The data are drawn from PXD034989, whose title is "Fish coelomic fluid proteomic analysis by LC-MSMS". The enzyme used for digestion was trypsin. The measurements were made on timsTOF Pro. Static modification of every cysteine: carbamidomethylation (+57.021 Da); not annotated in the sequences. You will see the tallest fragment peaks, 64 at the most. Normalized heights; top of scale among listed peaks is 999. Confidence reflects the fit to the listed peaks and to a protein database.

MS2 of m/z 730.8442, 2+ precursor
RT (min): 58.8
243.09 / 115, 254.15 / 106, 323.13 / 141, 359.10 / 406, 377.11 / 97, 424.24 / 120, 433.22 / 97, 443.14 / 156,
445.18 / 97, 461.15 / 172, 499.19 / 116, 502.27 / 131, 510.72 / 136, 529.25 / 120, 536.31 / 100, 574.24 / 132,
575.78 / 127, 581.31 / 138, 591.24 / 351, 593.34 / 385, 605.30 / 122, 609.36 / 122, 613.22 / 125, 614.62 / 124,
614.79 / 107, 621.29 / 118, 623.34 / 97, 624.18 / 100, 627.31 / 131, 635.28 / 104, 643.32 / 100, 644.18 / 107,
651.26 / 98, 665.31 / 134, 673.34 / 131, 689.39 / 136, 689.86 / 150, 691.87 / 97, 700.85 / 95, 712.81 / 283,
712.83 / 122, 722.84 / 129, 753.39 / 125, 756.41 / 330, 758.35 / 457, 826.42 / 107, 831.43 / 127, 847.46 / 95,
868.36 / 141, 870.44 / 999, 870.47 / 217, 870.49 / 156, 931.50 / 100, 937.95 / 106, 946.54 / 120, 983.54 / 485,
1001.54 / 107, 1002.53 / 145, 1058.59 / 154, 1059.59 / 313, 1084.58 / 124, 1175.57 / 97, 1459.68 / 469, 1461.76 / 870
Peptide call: CSETINYGLFTR
Reliability: 0.99
Mods: only the fixed ones
Calculated monoisotopic mass: 1459.6766 Da
Error: -1.9 ppm
Bonds covered: 6 of 11
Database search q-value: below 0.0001
Order not fixed by the main ion series: C1-E3, L9-R12
Peak identities: b(3)-H2O (359.10); b(3) (377.11); y(4) (536.31); b(5) (591.24); y(5) (593.34); y(6) (756.41); b(7) (868.36); y(7) (870.44); y(8) (983.54); y(9) (1084.58)